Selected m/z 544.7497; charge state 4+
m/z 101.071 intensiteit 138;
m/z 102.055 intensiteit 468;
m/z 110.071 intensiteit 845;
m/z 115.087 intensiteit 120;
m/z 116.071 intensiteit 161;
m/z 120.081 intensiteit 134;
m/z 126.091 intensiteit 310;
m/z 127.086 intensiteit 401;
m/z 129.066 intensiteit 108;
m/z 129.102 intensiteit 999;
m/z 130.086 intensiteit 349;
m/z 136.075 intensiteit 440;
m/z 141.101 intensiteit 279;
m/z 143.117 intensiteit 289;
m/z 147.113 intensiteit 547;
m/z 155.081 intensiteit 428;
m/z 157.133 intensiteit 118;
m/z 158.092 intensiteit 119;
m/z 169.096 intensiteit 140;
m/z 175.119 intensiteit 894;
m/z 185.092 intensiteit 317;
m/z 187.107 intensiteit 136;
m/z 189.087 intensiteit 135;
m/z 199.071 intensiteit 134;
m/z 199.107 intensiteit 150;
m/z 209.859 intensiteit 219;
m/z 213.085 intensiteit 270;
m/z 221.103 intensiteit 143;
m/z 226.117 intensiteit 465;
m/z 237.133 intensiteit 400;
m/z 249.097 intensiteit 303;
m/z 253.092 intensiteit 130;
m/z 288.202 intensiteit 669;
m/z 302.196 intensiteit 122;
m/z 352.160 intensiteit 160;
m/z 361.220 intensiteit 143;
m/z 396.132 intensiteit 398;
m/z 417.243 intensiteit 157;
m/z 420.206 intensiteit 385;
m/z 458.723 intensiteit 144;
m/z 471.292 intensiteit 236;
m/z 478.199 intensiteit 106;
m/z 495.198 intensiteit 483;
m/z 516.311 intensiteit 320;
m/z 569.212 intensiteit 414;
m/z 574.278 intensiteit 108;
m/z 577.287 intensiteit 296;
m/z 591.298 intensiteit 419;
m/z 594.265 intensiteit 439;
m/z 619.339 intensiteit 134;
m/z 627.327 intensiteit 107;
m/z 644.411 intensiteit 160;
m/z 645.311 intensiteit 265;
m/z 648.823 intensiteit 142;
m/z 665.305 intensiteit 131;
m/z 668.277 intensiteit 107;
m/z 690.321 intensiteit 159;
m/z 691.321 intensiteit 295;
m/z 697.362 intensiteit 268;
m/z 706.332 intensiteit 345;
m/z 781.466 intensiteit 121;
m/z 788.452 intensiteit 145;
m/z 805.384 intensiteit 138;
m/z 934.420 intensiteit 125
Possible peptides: {"VHDC(cam)GVDPDNGDNHKVEIR": "high, 98%"}
PTMs: carbamidomethylation on C4
Molecular formula: C88H138N30O33S
Share of listed intensity explained: 30%
Cleavages seen: 12 of 18
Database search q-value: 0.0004
Protein's organism: Phaeodactylum tricornutum
Residues the ladder does not order: V1-H2, C4-G5, D7-P8, N10-N13
Marked peaks:
- 175.119: y1
- 110.071: immonium H
- 288.202: y2
- 102.055: immonium E
- 591.298: y10(2+)
- 569.212: b5
- 237.133: b2
- 516.311: y4
- 352.160: b3
- 644.411: y5
- 417.243: y3
- 648.823: y11(2+)
- 781.466: y6
- 158.092: y1-17
- 668.277: b6

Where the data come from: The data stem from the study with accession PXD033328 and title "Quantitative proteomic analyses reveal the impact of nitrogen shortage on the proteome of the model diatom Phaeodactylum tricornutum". The origin of the sample is Phaeodactylum tricornutum. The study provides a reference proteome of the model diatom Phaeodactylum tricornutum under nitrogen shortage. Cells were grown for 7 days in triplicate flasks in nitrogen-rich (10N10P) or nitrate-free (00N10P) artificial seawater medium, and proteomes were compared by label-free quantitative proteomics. Proteolytic enzyme: trypsin. Spectra were recorded on Q Exactive HF using HCD fragmentation.